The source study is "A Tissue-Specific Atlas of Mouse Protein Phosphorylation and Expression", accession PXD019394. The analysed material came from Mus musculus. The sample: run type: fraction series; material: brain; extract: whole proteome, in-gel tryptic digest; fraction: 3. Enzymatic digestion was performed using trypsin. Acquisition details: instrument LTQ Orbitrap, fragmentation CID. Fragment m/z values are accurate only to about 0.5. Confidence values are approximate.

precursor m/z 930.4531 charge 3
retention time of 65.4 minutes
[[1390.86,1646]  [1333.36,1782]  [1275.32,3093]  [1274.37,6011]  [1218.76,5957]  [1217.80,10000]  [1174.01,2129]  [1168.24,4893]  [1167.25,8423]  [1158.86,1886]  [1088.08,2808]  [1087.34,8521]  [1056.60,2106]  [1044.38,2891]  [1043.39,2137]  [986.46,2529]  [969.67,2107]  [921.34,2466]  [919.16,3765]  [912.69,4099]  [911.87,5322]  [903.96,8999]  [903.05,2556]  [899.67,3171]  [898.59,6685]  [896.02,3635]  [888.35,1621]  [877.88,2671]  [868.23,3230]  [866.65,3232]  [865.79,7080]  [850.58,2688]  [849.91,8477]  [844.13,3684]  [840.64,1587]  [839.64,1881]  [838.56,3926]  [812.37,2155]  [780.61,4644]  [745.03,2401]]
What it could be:
#1 LELTC(+57.02)SDLQGIYEDGEKPPVPC(+57.02)LR (confidence 0.90)
Elemental formula: C120H193N31O41S2; Calculated mass: 2788.3412 Da; Protein: Autophagy-related protein 2 homolog A (Atg2a, Q6P4T0); Precursor neutral mass: 2788.337 Da; Residues whose order the peaks leave open: L1-E2, S6-D7, L8-Q9, G10-I11, Y12-K17, P18-R24
Fragment matches: 780.61: y13(2+), 812.37: y21(3+), 838.56: y7, 839.64: y7 13C, 849.91: y22(3+), 865.79: y15(2+), 986.46: y17(2+), 1043.39: y18(2+) or b9-17, 1087.34: y19(2+), 1167.25: y20(2+), 1217.80: y21(2+), 1274.37: y22(2+)